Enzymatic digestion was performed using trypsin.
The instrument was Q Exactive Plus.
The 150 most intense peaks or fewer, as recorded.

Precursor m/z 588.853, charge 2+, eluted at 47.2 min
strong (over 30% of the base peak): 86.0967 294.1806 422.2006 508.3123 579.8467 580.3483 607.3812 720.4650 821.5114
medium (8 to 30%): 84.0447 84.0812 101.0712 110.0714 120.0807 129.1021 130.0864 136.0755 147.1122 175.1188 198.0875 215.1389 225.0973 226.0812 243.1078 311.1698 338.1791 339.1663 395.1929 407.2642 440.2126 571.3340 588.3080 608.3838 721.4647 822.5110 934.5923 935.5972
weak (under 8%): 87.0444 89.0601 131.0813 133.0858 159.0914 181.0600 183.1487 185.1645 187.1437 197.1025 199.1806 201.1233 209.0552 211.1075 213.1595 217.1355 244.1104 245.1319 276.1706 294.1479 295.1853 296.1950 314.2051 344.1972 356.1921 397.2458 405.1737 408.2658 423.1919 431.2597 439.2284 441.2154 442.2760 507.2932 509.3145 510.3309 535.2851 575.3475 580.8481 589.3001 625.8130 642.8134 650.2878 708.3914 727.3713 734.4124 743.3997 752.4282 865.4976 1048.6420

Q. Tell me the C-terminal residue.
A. It is lysine (K).

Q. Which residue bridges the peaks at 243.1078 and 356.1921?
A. The match is leucine or isoleucine (L/I): gap 113.0843, residue mass 113.0841.

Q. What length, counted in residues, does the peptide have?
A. It contains 10 residues.

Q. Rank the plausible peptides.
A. QNLTIVTLFK (99%)

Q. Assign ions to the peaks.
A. 84.0447 (immonium Q-NH3), 84.0812 (immonium K-NH3), 86.0967 (immonium L/I), 101.0712 (a1), 120.0807 (immonium F), 129.1021 (y1-H2O), 130.0864 (y1-NH3), 147.1122 (y1), 185.1645 (internal IV-CO), 187.1437 (internal LT-CO), 201.1233 (internal VT), 213.1595 (internal IV), 215.1389 (internal LT), 225.0973 (b2-H2O), 226.0812 (b2-NH3), 243.1078 (b2), 244.1104 (b2 isotope), 276.1706 (y2-H2O), 294.1806 (y2), 295.1853 (y2 isotope), 296.1950 (internal TIV-H2O), 314.2051 (internal TIV), 338.1791 (b3-H2O), 339.1663 (b3-NH3), 356.1921 (b3), 407.2642 (y3), 408.2658 (y3 isotope), 439.2284 (b4-H2O), 440.2126 (b4-NH3), 441.2154 (b4-NH3 isotope), 508.3123 (y4), 509.3145 (y4 isotope), 579.8467 (precursor-H2O++), 580.3483 (precursor-H2O++ isotope), 580.8481 (precursor-H2O++ 2nd isotope), 607.3812 (y5), 608.3838 (y5 isotope), 720.4650 (y6), 721.4647 (y6 isotope), 752.4282 (b7-H2O), 821.5114 (y7), 822.5110 (y7 isotope), 934.5923 (y8), 935.5972 (y8 isotope), 1048.6420 (y9)

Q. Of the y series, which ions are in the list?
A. y1, y2, y3, y4, y5, y6, y7, y8 and y9.

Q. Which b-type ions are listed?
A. b2 and b3.

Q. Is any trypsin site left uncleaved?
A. No missed cleavages.

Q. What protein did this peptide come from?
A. Very long-chain fatty acid transport protein (NEZAVI_LOCUS2206, A0A9P0H355), residues 71 to 80.